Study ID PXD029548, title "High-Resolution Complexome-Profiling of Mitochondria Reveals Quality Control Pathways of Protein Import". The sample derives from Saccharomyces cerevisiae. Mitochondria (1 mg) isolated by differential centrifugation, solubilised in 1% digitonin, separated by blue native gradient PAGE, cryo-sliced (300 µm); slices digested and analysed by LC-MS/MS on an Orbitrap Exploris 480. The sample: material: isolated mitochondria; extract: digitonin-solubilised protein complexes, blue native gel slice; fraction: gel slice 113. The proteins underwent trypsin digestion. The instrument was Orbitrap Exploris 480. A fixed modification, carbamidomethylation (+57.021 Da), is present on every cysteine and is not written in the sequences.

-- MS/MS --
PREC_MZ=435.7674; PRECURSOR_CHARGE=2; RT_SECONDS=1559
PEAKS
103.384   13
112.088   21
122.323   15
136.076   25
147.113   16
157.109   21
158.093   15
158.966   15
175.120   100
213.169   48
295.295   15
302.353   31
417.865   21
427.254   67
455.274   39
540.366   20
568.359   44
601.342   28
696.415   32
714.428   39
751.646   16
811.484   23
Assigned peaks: 112.088: imm. R-NH3, 157.109: y(1)-H2O, 158.093: y(1)-NH3, 175.120: y(1), 427.254: precursor-NH3^2, 455.274: b(4), 540.366: a(5), 568.359: b(5), 601.342: y(5), 696.415: b(6), 714.428: y(6)
Peptide call: RLNAIQR 99%
Elemental formula: C36H67N15O10
Calculated mass: 869.5195 Da
Mass error: +0.8 ppm
Backbone bonds with an ion: 5 of 6
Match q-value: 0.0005
Species: Saccharomyces cerevisiae
Precursor neutral mass: 869.520 Da